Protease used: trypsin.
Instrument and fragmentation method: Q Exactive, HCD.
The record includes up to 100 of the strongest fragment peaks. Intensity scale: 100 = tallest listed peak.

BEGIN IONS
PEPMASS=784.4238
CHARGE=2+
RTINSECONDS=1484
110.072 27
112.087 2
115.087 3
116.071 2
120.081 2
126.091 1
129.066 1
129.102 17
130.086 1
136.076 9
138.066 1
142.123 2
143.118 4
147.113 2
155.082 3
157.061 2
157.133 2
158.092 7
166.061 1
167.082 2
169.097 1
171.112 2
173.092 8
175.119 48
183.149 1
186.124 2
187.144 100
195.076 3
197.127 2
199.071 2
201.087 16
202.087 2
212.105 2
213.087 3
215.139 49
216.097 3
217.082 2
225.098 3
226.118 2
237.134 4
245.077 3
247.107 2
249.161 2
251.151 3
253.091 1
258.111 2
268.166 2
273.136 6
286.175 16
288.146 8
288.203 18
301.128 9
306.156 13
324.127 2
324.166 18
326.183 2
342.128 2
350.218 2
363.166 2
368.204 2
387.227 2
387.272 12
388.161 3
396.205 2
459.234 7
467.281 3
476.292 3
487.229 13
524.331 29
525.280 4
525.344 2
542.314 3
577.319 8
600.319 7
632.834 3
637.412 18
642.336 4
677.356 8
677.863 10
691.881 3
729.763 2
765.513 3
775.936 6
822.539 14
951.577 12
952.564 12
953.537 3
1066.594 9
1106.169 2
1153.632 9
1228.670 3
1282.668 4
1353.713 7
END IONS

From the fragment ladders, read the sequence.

With m/z 784.4238 and charge 2+, the precursor has a neutral mass of 1566.833 Da.

The y series is read from the C-terminus and starts from water plus a proton (19.018):
y1 175.119: +156.101 = R
y2 288.203: +113.084 = L/I
y3 387.272: +99.069 = V
y4 524.331: +137.059 = H
y5 637.412: +113.081 = L/I
y6 765.513: +128.101 = K
y7 822.539: +57.026 = G
y8 951.577: +129.038 = E
y9 1066.594: +115.017 = D
y10 1153.632: +87.038 = S
y11 1282.668: +129.036 = E
y12 1353.713: +71.045 = A
Step from the last y ion to MH+: 214.13 = a gap (could be L/I + T, in either order)

b ions in order from the N-terminus, measured from a proton (1.007):
b2 215.139: +214.132 = a gap (could be L/I + T, in either order)
b3 286.175: +71.036 = A

What the steps support is [214.132]AESDEGKLHVLR; they leave the rest open. Leu and Ile weigh the same, so both are written L.

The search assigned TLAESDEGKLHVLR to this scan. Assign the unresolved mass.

TL accounts for the 214.132 gap (calc. 214.132).
Calculated mass 1566.837 Da; observed 1566.833 Da.

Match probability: 99%
Fragment annotation: 175.119 = y1, 288.203 = y2, 387.272 = y3, 524.331 = y4, 637.412 = y5, 765.513 = y6, 822.539 = y7, 951.577 = y8, 476.292 = y8^2, 1066.594 = y9, 1153.632 = y10, 577.319 = y10^2, 1282.668 = y11, 1353.713 = y12, 677.356 = y12^2, 215.139 = b2, 286.175 = b3, 158.092 = y1-17, 467.281 = y8-18^2, 525.280 = y9-17^2, 632.834 = y11-18^2, 197.127 = b2-18, 268.166 = b3-18, 187.144 = a2, 173.092 = internal-AE-28, 186.124 = internal-GK, 199.071 = internal-ES-18, 201.087 = internal-AE, 217.082 = internal-ES, 237.134 = internal-HV, 245.077 = internal-DE, 251.151 = internal-LH, 350.218 = internal-LHV, 110.072 = H immonium, 112.087 = R-17 immonium, 677.863 = y12^2 isotope